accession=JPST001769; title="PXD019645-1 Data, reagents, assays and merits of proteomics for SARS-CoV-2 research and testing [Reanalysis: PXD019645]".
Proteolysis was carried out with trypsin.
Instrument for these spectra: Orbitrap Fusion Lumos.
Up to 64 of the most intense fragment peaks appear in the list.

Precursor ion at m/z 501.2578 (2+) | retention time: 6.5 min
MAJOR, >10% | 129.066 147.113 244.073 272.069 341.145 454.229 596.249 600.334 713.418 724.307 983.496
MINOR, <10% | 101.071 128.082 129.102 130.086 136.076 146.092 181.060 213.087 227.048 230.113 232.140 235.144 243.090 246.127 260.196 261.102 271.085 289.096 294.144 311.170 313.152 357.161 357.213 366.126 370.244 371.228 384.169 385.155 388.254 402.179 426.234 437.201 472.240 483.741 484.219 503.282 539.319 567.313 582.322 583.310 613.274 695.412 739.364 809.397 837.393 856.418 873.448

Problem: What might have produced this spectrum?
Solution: QC(+57.02)LPDQLK 0.99

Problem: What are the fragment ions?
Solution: 101.07 a1; 129.10 y1-H2O; 130.09 y1-NH3; 147.11 y1; 213.09 internal-PD; 260.20 y2; 261.10 a2; 271.09 b2-H2O; 272.07 b2-NH3; 289.10 b2; 341.15 internal-PDQ; 357.21 y6(2+); 370.24 y3-H2O; 371.23 y3-NH3; 384.17 b3-H2O; 385.16 b3-NH3; 388.25 y3; 402.18 b3; 454.23 internal-LPDQ; 503.28 y4; 582.32 y5-H2O; 583.31 y5-NH3; 596.25 b5-H2O; 600.33 y5; 695.41 y6-H2O; 713.42 y6; 724.31 b6-H2O; 837.39 b7-H2O; 856.42 y7-NH3; 873.45 y7

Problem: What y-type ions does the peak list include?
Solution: y1, y2, y3, y4, y5, y6 and y7.

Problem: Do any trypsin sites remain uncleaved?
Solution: None present.

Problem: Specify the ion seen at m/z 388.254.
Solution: The peak at m/z 388.254 comes from y3, that is, the last 3 residues (QLK), charge 1+.

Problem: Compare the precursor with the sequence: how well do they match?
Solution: The deviation from the calculated m/z of 501.2579 is -0.1 ppm.